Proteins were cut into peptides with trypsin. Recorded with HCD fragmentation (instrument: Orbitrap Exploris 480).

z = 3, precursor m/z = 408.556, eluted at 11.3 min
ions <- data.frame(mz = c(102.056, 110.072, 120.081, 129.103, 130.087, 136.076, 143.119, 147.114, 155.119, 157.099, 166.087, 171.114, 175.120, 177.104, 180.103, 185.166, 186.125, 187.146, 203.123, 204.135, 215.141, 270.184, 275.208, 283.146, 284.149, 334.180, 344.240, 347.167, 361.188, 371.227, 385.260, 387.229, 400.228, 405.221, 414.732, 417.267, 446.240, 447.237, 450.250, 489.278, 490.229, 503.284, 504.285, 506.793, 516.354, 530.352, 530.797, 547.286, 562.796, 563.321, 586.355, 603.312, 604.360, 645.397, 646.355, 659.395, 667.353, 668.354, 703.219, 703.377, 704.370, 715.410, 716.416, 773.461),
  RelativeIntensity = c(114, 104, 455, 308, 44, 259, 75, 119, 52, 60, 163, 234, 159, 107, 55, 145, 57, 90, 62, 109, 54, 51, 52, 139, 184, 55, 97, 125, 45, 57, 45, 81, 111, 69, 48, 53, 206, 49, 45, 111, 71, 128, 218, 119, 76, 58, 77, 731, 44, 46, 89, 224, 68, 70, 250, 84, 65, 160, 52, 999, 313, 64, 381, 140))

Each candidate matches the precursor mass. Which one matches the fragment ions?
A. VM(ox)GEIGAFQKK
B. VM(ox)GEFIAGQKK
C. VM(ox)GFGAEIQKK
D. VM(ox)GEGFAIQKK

Answer: C

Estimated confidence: very strong, 99%
Fragment ions:
  102.06 Imm-E
  120.08 Imm-F
  129.10 y_1-18
  130.09 y_1-17
  147.11 y_1
  275.21 y_2
  385.26 y_3-18
  387.23 y_7^2+
  489.28 y_9^2+
  516.35 y_4
  530.80 y_10-64^2+
  562.80 y_10^2+
  645.40 y_5
  773.46 y_7